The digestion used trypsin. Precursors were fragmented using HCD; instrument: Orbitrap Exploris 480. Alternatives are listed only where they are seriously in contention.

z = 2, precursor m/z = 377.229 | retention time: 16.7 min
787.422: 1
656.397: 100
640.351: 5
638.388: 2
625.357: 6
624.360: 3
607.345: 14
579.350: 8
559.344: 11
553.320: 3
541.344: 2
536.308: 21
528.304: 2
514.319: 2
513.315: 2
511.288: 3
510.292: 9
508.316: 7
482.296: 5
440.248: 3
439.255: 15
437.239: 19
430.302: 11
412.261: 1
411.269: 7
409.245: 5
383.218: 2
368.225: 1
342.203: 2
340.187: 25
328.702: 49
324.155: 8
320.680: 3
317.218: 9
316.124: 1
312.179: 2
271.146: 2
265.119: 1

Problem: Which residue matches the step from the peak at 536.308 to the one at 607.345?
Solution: A difference of 71.037 is observed; it matches alanine (A), residue mass 71.037.

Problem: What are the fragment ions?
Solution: 317.218: y3 +VAK, 430.302: y4 +L, 559.344: y5 +E, 656.397: y6 +P, 328.702: y6²⁺, 324.155: b3 +PPE, 437.239: b4 +L, 536.308: b5 +V, 607.345: b6 +A, 638.388: y6-H2O, 409.245: a4, 508.316: a5, 579.350: a6, 368.225: parent-H2O²⁺, 340.187: int(PEL), 342.203: int(ELV), 439.255: int(PELV), 510.292: int(PELVA)

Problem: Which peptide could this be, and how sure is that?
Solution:
#1 PPELVAK, probability 99%

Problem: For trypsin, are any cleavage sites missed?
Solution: Count: 0.